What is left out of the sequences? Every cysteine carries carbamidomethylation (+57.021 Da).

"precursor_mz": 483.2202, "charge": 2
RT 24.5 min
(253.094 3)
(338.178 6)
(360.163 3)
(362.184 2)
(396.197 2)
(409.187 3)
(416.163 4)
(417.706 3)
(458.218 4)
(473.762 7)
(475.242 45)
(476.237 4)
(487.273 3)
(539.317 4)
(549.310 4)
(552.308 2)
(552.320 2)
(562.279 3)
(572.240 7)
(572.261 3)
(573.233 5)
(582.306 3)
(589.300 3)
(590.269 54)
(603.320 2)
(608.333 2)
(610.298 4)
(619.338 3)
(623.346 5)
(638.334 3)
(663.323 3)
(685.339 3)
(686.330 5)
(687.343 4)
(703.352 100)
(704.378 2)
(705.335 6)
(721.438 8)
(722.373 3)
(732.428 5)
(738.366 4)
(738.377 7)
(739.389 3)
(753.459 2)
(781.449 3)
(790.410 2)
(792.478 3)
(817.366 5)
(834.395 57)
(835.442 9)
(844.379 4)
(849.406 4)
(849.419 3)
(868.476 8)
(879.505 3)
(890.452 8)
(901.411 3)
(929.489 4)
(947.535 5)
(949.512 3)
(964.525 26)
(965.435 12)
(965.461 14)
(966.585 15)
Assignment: MMLDHYR
Certainty: 0.99
Modified residues: none
Elemental formula: C41H64N12O11S2
Calculated monoisotopic mass: 964.4259 Da
Error: -0.0 ppm
Observed mass: 964.426 Da
Order taken from the database: Y6-R7
Peak assignments: y5 = 703.352, y6 = 834.395, y4 = 590.269, y3 = 475.242, precursor = 965.435, y2 = 338.178, y6-NH3 = 817.366, y5-NH3 = 686.330, y3-NH3 = 458.218, y6-NH3^2 = 409.187, internal DH = 253.094, y5-H2O = 685.339, y4-H2O = 572.261

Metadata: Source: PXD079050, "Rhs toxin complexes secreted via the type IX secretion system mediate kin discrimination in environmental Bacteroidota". The origin of the sample is Chryseobacterium nematophagum. Peptides were produced with trypsin as the protease. Tandem mass spectra were obtained on timsTOF HT.